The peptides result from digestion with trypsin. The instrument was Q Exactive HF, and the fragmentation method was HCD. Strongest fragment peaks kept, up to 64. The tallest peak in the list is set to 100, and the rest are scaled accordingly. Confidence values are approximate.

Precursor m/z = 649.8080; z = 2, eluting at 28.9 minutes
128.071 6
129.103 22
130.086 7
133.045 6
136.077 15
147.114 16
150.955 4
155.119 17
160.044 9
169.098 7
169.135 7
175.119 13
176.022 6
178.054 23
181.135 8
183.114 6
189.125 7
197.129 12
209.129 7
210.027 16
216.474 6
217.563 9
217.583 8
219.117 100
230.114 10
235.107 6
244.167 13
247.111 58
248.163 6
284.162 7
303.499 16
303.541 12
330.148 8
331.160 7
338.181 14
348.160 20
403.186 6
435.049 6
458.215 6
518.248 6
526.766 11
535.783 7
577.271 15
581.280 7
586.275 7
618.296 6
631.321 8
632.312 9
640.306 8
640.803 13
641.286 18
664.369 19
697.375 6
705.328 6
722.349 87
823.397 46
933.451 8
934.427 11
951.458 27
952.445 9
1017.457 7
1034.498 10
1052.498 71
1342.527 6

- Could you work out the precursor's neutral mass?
  In daltons, 1297.601, from (m/z − 1.00728) × 2.

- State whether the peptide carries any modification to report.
  Modified: yes (oxidation on M1).

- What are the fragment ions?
  175.119  y1
338.181  y2
722.349  y6
823.397  y7
951.458  y8
1052.498  y9
247.111  b2
348.160  b3
577.271  b5
705.328  y6-NH3
933.451  y8-H2O
934.427  y8-NH3
1034.498  y9-H2O
518.248  y9-NH3(2+)
183.114  b2-CH4SO
284.162  b3-CH4SO
330.148  b3-H2O
458.215  b4-H2O
219.117  a2
640.803  p-H2O(2+)
641.286  p-NH3(2+)
230.114  TQ internal
331.160  TQT internal
136.077  immonium Y

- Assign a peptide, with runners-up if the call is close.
  M[Oxidation]VTQTPTGEYR (99%)